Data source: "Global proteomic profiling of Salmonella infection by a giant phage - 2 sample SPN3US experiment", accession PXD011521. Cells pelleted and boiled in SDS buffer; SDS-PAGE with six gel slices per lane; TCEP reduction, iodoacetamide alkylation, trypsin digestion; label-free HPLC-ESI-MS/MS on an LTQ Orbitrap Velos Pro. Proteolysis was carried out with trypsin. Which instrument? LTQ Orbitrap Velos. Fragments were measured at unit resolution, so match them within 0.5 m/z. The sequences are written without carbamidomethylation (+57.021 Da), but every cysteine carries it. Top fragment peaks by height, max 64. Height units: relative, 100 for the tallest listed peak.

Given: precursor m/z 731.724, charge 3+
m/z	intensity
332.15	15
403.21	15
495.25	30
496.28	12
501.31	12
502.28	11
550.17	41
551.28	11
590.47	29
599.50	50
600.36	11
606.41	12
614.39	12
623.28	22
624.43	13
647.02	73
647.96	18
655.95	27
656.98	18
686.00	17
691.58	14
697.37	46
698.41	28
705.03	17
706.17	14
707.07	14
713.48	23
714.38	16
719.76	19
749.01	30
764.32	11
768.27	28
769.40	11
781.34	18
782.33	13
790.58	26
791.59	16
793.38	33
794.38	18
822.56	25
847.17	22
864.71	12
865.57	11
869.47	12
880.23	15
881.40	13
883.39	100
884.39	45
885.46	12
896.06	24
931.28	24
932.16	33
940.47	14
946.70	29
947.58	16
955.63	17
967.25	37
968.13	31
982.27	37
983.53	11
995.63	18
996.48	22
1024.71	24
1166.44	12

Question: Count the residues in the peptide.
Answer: Number of residues: 21.

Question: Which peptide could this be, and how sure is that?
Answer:
  VLAPINNFINTLDAFFAAGGK (almost certain)

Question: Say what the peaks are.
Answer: 332.15 is y4+, 403.21 is y5+, 550.17 is y6+, 551.28 is y6+ iso1, 599.50 is b11++, 606.41 is y12++, 647.02 is b12-H2O++, 655.95 is b12++, 697.37 is y7+, 713.48 is b13++, 749.01 is b14++, 768.27 is y8+, 769.40 is y8+ iso1, 793.38 is y15++, 822.56 is b15++, 869.47 is b8+, 883.39 is y9+, 884.39 is y9+ iso1, 896.06 is b16++, 955.63 is y18++, 967.25 is b18++, 982.27 is b9+, 995.63 is b19++, 996.48 is y10+

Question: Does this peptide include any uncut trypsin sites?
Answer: There are none.

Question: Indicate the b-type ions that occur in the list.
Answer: b8, b9, b11, b12, b13, b14, b15, b16, b18 and b19.

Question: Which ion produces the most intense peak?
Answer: The peak at m/z 883.39 is the ion y9+, which here means the last 9 residues (DAFFAAGGK), charge 1+.

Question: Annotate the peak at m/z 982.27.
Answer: m/z: 982.27 | Ion: b9+ | Description: the first 9 residues (VLAPINNFI), charge 1+